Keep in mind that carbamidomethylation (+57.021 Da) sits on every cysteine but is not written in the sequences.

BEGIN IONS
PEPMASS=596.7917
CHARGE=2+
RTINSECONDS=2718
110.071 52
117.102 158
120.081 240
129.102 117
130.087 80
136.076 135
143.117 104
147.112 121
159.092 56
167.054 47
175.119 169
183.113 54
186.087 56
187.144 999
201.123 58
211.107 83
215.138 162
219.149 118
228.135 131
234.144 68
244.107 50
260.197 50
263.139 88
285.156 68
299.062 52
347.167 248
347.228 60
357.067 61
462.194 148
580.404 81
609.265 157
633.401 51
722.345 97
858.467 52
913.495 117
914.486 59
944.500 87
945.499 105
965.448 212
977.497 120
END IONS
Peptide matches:
1. VQGWLFN[+0.9840]GDR (0.99)
Monoisotopic mass: 1191.5673 Da | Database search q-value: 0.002 | Observed mass: 1191.569 Da | Stretches of unproven order: V1-Q2, G8-D9
Peaks accounted for: 347.167: y3, 120.081: imm F, 965.448: y8, 175.119: y1, 609.265: y5, 462.194: y4, 228.135: b2, 722.345: y6, 211.107: b2-NH3, 285.156: b3, 159.092: imm W

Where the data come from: Proteins were subjected to digestion with trypsin. MS/MS on Q Exactive, fragmentation by HCD.